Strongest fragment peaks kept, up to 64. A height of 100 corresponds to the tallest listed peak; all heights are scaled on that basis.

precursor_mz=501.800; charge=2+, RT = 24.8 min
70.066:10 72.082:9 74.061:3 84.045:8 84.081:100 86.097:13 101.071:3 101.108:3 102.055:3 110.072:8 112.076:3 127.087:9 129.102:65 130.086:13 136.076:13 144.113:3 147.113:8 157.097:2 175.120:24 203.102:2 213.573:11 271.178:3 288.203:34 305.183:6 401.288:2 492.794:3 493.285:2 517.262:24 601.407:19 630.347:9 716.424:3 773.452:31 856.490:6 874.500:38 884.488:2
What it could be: {"KTGDTVILR": "confident"}
Modifications: none
Chemical formula: C43H79N13O14
Calculated mass: 1001.5869 Da
Bond coverage: 7 of 8
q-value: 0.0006
Fragment annotation:
Imm-V 72.082
Imm-T 74.061
Imm-K-NH3 84.081
Imm-L/I 86.097
a1 101.108
y1 175.120
y2-NH3 271.178
y2 288.203
y3 401.288
precursor-H2O^2 492.794
precursor-NH3^2 493.285
y5 601.407
y6 716.424
y7 773.452
y8-H2O 856.490
y8 874.500

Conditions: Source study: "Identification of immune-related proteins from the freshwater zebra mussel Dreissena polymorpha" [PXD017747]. The sample was obtained from Dreissena polymorpha. The sample was digested using trypsin. MS instrument: Q Exactive HF.